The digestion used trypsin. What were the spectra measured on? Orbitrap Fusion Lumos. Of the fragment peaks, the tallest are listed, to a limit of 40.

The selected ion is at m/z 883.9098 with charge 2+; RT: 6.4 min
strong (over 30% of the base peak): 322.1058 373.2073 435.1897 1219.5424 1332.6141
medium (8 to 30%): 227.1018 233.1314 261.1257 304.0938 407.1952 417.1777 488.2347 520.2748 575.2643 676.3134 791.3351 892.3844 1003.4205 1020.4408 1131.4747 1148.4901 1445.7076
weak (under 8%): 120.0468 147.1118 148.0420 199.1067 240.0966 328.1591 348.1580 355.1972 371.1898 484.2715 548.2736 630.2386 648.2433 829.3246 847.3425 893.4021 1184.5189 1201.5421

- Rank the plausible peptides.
  1. SSM[+15.9949]LIAQQTDTSDPEK | 99%

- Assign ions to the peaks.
  y(1)+ 147.1118, internal PE-CO 199.1067, internal PE 227.1018, internal M[+15.9949]L-CO 233.1314, internal M[+15.9949]L 261.1257, b(3)-H2O+ 304.0938, b(3)+ 322.1058, internal AQQ 328.1591, internal SM[+15.9949]L 348.1580, y(3)-H2O+ 355.1972, b(4)-CH4SO+ 371.1898, y(3)+ 373.2073, a(4)+ 407.1952, b(4)-H2O+ 417.1777, b(4)+ 435.1897, b(5)-CH4SO+ 484.2715, y(4)+ 488.2347, a(5)+ 520.2748, b(5)+ 548.2736, y(5)+ 575.2643, y(6)+ 676.3134, y(7)+ 791.3351, y(8)+ 892.3844, y(9)-NH3+ 1003.4205, y(9)+ 1020.4408, y(10)-NH3+ 1131.4747, y(10)+ 1148.4901, y(11)-H2O+ 1201.5421, y(11)+ 1219.5424, y(12)+ 1332.6141, y(13)+ 1445.7076

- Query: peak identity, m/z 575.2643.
  What appears at m/z 575.2643 is y(5)+, namely the last 5 residues (SDPEK), charge 1+.

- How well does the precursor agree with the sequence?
  Taking 883.9093 as the calculated m/z, the error equals +0.6 ppm.

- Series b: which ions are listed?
  b3, b4 and b5.

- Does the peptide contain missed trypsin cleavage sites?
  Count: 0.